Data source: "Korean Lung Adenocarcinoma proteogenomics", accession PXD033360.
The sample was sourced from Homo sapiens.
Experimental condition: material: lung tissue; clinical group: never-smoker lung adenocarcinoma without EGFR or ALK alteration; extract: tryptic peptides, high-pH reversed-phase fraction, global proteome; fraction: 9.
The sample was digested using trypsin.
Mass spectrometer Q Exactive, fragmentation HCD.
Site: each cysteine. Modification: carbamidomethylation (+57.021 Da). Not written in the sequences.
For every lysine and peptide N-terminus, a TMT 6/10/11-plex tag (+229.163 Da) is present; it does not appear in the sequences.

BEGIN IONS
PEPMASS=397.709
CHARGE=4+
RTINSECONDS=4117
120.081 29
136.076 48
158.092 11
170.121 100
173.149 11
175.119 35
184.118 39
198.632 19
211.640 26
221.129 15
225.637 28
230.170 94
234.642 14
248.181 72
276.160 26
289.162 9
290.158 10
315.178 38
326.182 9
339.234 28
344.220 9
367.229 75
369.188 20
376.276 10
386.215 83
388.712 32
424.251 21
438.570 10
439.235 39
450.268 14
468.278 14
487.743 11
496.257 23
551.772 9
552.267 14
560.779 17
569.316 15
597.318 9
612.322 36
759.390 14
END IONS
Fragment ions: y1 = 175.119, y3 = 289.162, y4 = 386.215, y6(2+) = 315.178, y7(2+) = 388.712, y8(2+) = 439.235, y9(2+) = 496.257, y10(2+) = 560.779, b1 = 367.229, b1(2+) = 184.118, b2 = 468.278, b2(2+) = 234.642, b3 = 597.318, y1-NH3 = 158.092, y4-NH3 = 369.188, y6-NH3 = 612.322, y7-NH3 = 759.390, y9-NH3(2+) = 487.743, y10-H2O(2+) = 551.772, y10-NH3(2+) = 552.267, b2-H2O = 450.268, b2-H2O(2+) = 225.637, b3-H2O(2+) = 290.158, a1 = 339.234, F immonium = 120.081, intact tag = 230.170
Match: HTENTFSRPGGR
Confidence in the match: very high, 99%
Other contenders: none
Modified residues: only the fixed ones | Backbone bonds with an ion: 9 of 11 | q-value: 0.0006 | Protein: Caldesmon (CALD1, Q05682) | Protein's organism: Homo sapiens